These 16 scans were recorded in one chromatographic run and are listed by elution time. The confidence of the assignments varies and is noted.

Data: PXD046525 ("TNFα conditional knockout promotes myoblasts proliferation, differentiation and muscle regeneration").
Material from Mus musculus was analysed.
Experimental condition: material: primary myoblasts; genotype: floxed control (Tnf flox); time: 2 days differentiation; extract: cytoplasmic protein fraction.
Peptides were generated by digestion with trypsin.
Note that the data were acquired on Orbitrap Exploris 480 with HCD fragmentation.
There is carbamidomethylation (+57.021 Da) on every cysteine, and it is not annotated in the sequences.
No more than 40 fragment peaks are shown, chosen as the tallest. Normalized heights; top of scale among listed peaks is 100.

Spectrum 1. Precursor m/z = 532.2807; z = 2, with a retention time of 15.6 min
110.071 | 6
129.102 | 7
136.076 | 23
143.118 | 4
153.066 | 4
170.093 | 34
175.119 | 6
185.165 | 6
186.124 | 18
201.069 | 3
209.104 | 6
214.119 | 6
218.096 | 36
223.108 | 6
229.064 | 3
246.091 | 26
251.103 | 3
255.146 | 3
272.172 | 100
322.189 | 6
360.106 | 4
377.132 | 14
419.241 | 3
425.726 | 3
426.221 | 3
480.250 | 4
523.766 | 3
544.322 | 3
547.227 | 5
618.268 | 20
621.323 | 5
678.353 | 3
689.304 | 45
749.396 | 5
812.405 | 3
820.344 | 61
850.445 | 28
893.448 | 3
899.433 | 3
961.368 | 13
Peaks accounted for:
175.119	y1 +R
272.172	y2 +P
544.322	y5 +SGK
893.448	y8 +DSF
255.146	y2-NH3
143.118	a2
523.766	parent-NH3^2
Candidate: GLDSFSGKPR
Match confidence: probable, 90%
Probably co-isolated: NMMAACDPR [z=2] - b2 246.091, b3 377.132, y4 547.227, y5 618.268, y6 689.304, y7 820.344

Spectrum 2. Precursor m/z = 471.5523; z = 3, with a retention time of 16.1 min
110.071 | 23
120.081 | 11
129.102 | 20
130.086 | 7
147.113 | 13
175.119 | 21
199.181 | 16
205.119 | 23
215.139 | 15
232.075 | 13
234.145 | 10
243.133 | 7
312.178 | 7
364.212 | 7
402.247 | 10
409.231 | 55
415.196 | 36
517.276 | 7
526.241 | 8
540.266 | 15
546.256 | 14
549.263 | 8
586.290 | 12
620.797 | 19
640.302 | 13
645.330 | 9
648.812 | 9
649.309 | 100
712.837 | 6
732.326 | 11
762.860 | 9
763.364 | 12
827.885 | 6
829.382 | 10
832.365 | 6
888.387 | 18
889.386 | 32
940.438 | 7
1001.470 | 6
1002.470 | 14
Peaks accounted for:
175.119	y1 +R
540.266	y4 +PHM
940.438	y8
232.075	b2 +AC
526.241	y9-NH3^2
110.071	immonium H
Candidate: ACLQPSTDPHMR
Match confidence: probable, 90%

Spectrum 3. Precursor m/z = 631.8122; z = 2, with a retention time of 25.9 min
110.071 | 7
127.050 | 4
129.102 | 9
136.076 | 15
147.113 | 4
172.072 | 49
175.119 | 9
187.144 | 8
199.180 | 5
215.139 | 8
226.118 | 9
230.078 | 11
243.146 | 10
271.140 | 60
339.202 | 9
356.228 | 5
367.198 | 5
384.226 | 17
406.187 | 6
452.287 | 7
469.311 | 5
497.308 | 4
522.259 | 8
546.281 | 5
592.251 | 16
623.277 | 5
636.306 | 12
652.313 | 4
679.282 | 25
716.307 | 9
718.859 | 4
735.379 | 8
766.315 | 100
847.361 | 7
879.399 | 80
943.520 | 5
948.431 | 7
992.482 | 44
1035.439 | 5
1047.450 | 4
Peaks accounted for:
175.119	y1 +R
406.187	y3 +AC
592.251	y5 +GE
679.282	y6 +S
766.315	y7 +S
879.399	y8 +L
992.482	y9 +L
546.281	y10^2 +V
172.072	b2 +GN
271.140	b3 +V
384.226	b4 +L
497.308	b5 +L
367.198	b4-NH3
243.146	a3
356.228	a4
469.311	a5
Candidate: GNVLLSSGEACR
Match confidence: confident, 99%

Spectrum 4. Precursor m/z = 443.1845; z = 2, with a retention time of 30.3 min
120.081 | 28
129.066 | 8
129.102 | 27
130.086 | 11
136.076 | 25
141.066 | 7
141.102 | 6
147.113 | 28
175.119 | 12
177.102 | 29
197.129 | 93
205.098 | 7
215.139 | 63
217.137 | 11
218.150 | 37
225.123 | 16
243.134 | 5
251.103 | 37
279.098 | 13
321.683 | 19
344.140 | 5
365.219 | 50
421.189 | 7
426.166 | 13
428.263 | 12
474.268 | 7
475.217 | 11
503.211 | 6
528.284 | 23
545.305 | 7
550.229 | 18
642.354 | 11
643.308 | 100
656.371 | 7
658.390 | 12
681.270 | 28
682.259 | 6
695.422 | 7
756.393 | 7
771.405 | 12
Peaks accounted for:
175.119	y1 +R
421.189	y3 +MD
550.229	y4 +E
681.270	y5 +M
205.098	b2 +GF
177.102	a2
120.081	immonium F
Candidate: GFMEMDR
Match confidence: probable, 95%

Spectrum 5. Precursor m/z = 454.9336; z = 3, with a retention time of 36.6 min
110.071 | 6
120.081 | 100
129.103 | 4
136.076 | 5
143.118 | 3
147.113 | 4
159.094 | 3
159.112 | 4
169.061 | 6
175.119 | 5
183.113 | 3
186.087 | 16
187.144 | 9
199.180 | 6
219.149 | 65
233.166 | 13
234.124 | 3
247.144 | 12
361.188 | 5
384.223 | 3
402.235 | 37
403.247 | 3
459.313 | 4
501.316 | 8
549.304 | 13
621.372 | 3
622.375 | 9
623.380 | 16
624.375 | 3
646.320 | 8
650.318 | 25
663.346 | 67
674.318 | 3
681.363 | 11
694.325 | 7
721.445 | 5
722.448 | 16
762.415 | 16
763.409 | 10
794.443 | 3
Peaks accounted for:
175.119	y1 +R
501.316	y4 +VNI
159.112	a2
110.071	immonium H
Candidate: SVLHSQPIVNIR
Match confidence: possible, 60%

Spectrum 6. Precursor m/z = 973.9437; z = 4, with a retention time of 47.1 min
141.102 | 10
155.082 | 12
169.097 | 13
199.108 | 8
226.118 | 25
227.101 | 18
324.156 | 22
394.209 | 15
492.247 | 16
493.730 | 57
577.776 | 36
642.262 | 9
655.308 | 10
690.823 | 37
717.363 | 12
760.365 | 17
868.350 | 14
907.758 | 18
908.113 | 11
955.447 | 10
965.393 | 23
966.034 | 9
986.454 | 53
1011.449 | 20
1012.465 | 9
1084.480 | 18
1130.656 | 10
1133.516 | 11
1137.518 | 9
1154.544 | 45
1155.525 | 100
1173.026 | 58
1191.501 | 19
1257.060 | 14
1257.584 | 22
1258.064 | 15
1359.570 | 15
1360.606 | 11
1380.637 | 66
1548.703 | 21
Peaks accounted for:
760.365	y7
986.454	y9 +PE
493.730	y9^2
1154.544	y11 +PA
577.776	y11^2
690.823	y13^2 +PE
1011.449	y19^2
1173.026	y22^2 +PPE
1257.060	y24^2 +PA
955.447	b10
1084.480	b11 +E
1155.525	b12 +A
1380.637	b15 +PGA
1548.703	b17 +PA
1360.606	y27-H2O^2
1137.518	b12-H2O
141.102	internal PA-CO
155.082	internal PG
169.097	internal PA
199.108	internal PE-CO
226.118	internal APG
227.101	internal PE
324.156	internal PPE
394.209	internal PGAPA
492.247	internal PAPPE
Candidate: VPAPESTASDEAPGAPAPPEPPESCAPEPAPEGPSQSER
Match confidence: probable, 90%

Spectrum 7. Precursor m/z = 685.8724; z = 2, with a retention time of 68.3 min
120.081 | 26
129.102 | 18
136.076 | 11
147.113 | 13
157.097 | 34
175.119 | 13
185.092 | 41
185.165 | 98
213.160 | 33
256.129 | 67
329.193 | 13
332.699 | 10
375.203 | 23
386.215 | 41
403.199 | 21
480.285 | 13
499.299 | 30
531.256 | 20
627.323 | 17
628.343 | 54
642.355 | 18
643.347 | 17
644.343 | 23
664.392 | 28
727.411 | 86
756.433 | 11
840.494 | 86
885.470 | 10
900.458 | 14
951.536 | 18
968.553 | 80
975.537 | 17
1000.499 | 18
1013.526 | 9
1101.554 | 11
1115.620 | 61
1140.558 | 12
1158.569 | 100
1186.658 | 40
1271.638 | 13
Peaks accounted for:
175.119	y1 +R
329.193	y3 +PG
386.215	y4 +G
499.299	y5 +L
628.343	y6 +E
727.411	y7 +V
840.494	y8 +L
968.553	y9 +Q
1115.620	y10 +F
1186.658	y11 +A
642.355	y12^2 +P
185.092	b2 +SP
256.129	b3 +A
403.199	b4 +F
531.256	b5 +Q
644.343	b6 +L
157.097	a2
375.203	a4
120.081	immonium F
Candidate: SPAFQLVELGPGR
Match confidence: probable, 90%
Probably co-isolated: VLGTDELYGYLK [z=2] - y1 147.113, b2 213.160, y4 480.285, y5 643.347, y6 756.433, y7 885.470, y8 1000.499, y9 1101.554, y10 1158.569

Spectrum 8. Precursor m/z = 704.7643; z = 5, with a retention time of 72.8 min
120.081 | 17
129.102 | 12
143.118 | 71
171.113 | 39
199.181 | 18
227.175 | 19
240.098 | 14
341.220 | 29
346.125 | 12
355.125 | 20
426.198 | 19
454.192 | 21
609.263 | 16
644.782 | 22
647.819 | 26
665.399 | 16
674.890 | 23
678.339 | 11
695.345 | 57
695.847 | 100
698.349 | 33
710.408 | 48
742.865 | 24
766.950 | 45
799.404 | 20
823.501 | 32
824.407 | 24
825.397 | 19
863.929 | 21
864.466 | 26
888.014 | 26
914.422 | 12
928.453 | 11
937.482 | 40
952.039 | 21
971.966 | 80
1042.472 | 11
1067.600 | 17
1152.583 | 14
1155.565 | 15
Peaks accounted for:
674.890	y11^2
710.408	y12^2 +A
766.950	y13^2 +L
888.014	y15^2 +EL
952.039	y16^2 +Q
609.263	b13^2
644.782	b14^2 +A
Candidate: QGPPHTPDDGSGAAVTEQELLALDTIRPEHVLR
Match confidence: probable, 90%

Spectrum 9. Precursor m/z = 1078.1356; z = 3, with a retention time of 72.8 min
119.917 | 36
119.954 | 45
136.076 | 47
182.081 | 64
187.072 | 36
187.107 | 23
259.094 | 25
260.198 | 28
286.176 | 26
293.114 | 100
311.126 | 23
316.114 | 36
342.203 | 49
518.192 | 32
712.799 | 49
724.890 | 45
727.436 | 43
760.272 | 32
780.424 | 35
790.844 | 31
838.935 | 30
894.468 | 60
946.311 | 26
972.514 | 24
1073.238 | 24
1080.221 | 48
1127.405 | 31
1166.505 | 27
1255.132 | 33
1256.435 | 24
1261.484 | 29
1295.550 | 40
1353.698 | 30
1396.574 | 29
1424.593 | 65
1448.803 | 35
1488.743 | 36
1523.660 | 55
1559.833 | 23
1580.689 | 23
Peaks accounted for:
1261.484	y10
1396.574	y21^2
342.203	b3 +ILD
Candidate: ILDVPLCKEDCQQWWEDCQSSFTCK
Match confidence: possible, 60%

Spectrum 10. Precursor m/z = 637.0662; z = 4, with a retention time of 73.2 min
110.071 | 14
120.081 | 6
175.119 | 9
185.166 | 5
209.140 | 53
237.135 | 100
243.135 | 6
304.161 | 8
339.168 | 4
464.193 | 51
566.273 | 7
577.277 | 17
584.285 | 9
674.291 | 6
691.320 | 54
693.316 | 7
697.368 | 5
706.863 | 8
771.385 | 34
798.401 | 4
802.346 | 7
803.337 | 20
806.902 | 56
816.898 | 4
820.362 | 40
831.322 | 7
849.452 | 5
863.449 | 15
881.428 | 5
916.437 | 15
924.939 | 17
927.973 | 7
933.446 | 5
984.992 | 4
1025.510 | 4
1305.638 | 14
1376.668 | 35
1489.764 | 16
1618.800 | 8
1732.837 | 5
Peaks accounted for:
175.119	y1 +R
304.161	y2 +E
464.193	y3 +C
577.277	y4 +L
691.320	y5 +N
820.362	y6 +E
933.446	y7 +L
816.898	y13^2
881.428	y14^2 +E
924.939	y15^2 +S
237.135	b2 +HV
584.285	b5 +PYS
697.368	b6 +L
706.863	b12^2
771.385	b13^2 +E
806.902	b14^2 +A
863.449	b15^2 +L
927.973	b16^2 +E
984.992	b17^2 +N
674.291	y5-NH3
802.346	y6-H2O
803.337	y6-NH3
566.273	b5-H2O
209.140	a2
243.135	internal LE
110.071	immonium H
Candidate: HVPYSLSETRLEEALENLCER
Match confidence: confident, 99%

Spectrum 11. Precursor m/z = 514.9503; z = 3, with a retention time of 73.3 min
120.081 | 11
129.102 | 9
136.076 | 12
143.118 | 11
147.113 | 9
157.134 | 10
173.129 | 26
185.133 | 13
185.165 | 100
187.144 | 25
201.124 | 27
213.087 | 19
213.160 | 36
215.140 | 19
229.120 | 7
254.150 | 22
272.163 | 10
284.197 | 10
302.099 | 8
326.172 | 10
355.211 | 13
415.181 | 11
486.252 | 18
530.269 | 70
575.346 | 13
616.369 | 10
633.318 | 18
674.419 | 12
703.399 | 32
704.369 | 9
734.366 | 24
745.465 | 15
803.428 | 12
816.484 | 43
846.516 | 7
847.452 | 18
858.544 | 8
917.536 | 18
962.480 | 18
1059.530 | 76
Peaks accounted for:
147.113	y1 +K
355.211	y3 +HA
486.252	y4 +M
633.318	y5 +F
734.366	y6 +T
847.452	y7 +L
962.480	y8 +D
1059.530	y9 +P
530.269	y9^2
213.160	b2 +VI
284.197	b3 +A
129.102	y1-H2O
201.124	y2-NH3
185.165	a2
213.087	internal PD
229.120	internal DL
254.150	internal IAS-H2O
272.163	internal IAS
326.172	internal LPD
120.081	immonium F
Candidate: VIASLPDLTFMHAK
Match confidence: confident, 99%
Probably co-isolated: LTLSALLDGK [z=2] - b2 215.140, y6 616.369, y7 703.399, y8 816.484, y9 917.536

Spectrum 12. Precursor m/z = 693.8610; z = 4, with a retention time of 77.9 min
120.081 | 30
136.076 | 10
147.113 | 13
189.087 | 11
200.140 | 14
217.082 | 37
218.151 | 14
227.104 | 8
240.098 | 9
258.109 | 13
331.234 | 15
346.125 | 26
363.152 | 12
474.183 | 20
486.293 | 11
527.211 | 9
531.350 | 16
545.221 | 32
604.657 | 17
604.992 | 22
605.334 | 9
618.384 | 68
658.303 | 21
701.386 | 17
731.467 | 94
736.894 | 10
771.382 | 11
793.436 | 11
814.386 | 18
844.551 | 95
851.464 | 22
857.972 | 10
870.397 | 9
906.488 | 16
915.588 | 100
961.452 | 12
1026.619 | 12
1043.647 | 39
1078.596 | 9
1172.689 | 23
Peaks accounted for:
147.113	y1 +K
486.293	y4 +PLE
701.386	y13^2
736.894	y14^2 +A
793.436	y15^2 +L
857.972	y16^2 +E
906.488	y17^2 +P
604.657	y17^3
814.386	b6
961.452	b7 +F
120.081	immonium F
604.992	y17^3 M+1
Candidate: HWLFTEFPELAPSHSHLTGVPLEK
Match confidence: probable, 90%

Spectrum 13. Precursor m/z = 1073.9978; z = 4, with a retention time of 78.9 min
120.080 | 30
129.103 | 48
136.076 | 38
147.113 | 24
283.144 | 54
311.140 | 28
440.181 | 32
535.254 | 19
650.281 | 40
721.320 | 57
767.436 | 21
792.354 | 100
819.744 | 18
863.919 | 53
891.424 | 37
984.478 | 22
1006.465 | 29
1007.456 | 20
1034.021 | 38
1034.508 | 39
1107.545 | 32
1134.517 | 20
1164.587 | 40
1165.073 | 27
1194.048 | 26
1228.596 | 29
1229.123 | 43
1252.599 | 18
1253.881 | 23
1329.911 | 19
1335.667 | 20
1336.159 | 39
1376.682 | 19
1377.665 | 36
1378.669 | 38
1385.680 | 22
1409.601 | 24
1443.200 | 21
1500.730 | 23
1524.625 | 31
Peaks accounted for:
147.113	y1 +K
535.254	y4 +CEV
650.281	y5 +D
721.320	y6 +A
792.354	y7 +A
891.424	y8 +V
1006.465	y9 +D
1134.517	y10 +Q
984.478	b16^2
1034.021	b17^2 +V
1107.545	b18^2 +F
1228.596	b20^2 +LE
1335.667	b22^2 +VD
129.103	y1-H2O
1376.682	b23-NH3^2
120.080	immonium F
136.076	immonium Y
1336.159	b22^2 M+1
Candidate: MIKPFFHSLCDKYSNVVFLEVDVDDCQDVAADCEVK
Match confidence: probable, 90%

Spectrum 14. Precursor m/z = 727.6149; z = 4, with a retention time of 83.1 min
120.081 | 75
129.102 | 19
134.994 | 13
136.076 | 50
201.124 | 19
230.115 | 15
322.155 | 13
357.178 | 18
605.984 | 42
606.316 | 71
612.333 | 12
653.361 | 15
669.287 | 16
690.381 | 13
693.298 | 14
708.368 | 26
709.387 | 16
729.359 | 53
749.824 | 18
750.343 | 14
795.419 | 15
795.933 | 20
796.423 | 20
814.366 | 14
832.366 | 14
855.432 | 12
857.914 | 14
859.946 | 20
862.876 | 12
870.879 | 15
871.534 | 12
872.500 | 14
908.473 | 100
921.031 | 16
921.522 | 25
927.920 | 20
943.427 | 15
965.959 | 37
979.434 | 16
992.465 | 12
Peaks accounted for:
690.381	y5
709.387	y12^2
795.419	y14^2 +GD
859.946	y15^2 +E
908.473	y16^2 +P
605.984	y16^3
669.287	b5
832.366	b6 +Y
979.434	b7 +F
120.081	immonium F
136.076	immonium Y
606.316	y16^3 M+1
Candidate: YDVYQYFLPEGDLTEASLLHHLQR
Match confidence: probable, 90%

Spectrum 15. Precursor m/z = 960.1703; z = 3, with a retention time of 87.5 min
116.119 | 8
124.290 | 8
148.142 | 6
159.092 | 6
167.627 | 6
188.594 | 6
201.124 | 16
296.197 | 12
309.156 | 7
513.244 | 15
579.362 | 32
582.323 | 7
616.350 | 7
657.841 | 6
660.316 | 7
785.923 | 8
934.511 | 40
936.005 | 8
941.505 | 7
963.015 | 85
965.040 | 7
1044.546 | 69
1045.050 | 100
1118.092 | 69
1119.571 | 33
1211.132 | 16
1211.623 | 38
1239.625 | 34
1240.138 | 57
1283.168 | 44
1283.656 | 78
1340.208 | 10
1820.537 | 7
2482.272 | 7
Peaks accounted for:
579.362	y5
1119.571	y9
785.923	y13^2
934.511	y16^2 +PSL
963.015	y17^2 +G
1044.546	y18^2 +Y
1118.092	y19^2 +F
1211.132	y20^2 +W
1239.625	y21^2 +G
1283.168	y22^2 +S
201.124	b2 +LS
296.197	b3-H2O
159.092	immonium W
1045.050	y18^2 M+1
1211.623	y20^2 M+1
Candidate: LSISGWFYGPSLTRPPTYFEPPIPR
Match confidence: probable, 90%

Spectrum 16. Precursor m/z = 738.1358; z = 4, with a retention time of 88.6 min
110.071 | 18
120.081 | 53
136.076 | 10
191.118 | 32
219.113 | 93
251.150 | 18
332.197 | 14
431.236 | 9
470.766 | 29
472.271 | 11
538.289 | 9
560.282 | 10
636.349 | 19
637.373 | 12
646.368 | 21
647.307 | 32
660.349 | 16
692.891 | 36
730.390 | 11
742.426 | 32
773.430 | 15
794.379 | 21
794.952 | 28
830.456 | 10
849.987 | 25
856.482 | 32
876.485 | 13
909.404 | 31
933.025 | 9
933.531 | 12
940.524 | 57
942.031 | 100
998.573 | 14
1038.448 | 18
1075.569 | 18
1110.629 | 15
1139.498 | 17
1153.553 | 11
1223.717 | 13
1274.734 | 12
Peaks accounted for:
431.236	y4
560.282	y5 +E
647.307	y6 +S
794.379	y7 +F
909.404	y8 +D
1038.448	y9 +E
1139.498	y10 +T
251.150	b2 +LH
1075.569	b9
538.289	b9^2
636.349	b11^2 +PV
692.891	b12^2 +L
742.426	b13^2 +V
856.482	b15^2 +LD
110.071	immonium H
120.081	immonium F
Candidate: LHFEALQHVPVLVLDVTEDFSENAAR
Match confidence: confident, 99%